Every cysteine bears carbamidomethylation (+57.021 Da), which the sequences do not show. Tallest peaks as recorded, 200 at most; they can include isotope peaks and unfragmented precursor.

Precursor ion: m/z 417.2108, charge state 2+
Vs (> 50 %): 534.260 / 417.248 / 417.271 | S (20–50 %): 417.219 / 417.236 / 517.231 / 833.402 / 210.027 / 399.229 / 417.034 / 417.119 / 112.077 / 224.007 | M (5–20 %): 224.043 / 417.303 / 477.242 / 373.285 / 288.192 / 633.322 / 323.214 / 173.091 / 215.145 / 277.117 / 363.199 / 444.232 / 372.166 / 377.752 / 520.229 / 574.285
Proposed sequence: EAVGNSTR
Confidence: 99%
Modified residues: none
Molecular formula: C32H56N12O14
Monoisotopic mass: 832.4039 Da
Precursor error: +3.8 ppm
Share of listed intensity explained: 26%
Backbone bonds with an ion: 4 of 7
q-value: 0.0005
Source protein: Serine/threonine-protein phosphatase 2A activator (Ptpa, P58389)
Location: 141-148
Organism: Mus musculus
Neutral mass: 832.407 Da
Residues the ladder does not order: E1-A2, S6-R8
Annotation: a2 = 173.09, y3 = 363.20, y4 = 477.24, y5-17 = 517.23, y5 = 534.26, y6 = 633.32

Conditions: Material from Mus musculus was analysed. The study profiles the extracellular matrix proteome of mouse molar periodontal ligament and how it changes under mechanical loading. Orthodontic tooth movement was induced with a coil spring for 14 days, the contralateral molar served as control, and the mesial (compression) and distal (tension) sides of the ligament were laser-microdissected and analysed separately. Sample conditions: strain: C57BL/6J; material: periodontal ligament, distal side (tension); treatment: orthodontic tooth movement (Ni-Ti coil spring, 25 gf); time: 14 days. The peptides come from proteins digested with trypsin. Analysis was carried out on TripleTOF 5600.